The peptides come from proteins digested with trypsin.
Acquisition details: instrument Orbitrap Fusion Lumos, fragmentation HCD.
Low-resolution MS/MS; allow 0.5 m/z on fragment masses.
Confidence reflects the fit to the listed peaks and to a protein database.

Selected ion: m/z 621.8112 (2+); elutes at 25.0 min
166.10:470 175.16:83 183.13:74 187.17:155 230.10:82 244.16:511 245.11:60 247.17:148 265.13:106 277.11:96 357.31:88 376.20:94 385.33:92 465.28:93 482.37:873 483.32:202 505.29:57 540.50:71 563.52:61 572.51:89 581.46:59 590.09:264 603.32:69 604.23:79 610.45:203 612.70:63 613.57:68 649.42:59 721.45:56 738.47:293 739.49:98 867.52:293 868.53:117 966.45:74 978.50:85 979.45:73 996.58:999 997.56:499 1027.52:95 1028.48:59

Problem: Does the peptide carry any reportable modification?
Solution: Yes, this peptide carries oxidation on M2.

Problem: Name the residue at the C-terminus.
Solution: Arginine [R].

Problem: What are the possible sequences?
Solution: VM[Oxidation]EEQQPPLR
Confidence: firm

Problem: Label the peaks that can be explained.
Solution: 175.16 (y1), 385.33 (y3), 482.37 (y4), 610.45 (y5), 738.47 (y6), 867.52 (y7), 996.58 (y8), 572.51 (y9^2+), 247.17 (b2), 376.20 (b3), 505.29 (b4), 465.28 (y4-NH3), 721.45 (y6-NH3), 978.50 (y8-H2O), 563.52 (y9-H2O^2+), 230.10 (b2-NH3), 483.32 (y4 M+1), 739.49 (y6 M+1), 868.53 (y7 M+1), 997.56 (y8 M+1)

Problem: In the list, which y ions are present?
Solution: y1, y3, y4, y5, y6, y7, y8 and y9.